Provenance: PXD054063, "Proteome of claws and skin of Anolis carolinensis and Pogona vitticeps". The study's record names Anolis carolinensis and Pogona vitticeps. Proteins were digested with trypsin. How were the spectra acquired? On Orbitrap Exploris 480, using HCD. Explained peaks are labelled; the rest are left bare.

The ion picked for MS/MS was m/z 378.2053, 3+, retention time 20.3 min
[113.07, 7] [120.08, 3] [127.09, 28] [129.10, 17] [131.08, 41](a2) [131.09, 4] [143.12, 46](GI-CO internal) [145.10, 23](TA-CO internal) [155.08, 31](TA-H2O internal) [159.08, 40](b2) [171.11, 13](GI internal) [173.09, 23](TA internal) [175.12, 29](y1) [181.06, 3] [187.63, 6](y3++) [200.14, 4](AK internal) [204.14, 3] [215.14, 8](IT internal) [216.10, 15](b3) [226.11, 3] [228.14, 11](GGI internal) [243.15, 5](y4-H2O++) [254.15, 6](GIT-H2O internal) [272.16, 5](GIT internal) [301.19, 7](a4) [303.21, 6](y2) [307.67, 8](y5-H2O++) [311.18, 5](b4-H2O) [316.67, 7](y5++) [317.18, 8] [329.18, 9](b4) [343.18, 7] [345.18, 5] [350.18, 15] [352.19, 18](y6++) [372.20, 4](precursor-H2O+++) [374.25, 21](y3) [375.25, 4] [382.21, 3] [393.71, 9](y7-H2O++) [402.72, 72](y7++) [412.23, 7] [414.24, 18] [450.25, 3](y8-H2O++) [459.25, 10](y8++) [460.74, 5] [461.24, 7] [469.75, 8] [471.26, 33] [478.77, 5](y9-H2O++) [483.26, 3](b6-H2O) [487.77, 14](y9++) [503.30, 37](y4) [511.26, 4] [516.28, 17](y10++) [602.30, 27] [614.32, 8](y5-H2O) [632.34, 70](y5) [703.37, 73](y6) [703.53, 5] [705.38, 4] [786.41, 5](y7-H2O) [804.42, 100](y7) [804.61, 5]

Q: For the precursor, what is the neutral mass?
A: Subtract 1.00728 from the m/z and multiply the result by 3: 1131.594 Da.

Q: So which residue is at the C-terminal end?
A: R, arginine.

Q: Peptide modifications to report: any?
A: The answer is no.

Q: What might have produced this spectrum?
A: TGGITAEEAKR
Assignment confidence: 99%

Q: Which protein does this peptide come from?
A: ATP-dependent 6-phosphofructokinase (LOC110071755, A0ABM5FPD7, Pogona vitticeps), residues 191 to 201.

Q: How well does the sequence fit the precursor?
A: Compared with the calculated m/z (378.2034), the error amounts to +5.0 ppm.

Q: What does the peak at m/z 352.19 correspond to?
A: The signal at m/z 352.19 corresponds to y6++, namely the last 6 residues (AEEAKR), charge 2+.

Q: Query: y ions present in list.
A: y1, y2, y3, y4, y5, y6, y7, y8, y9 and y10.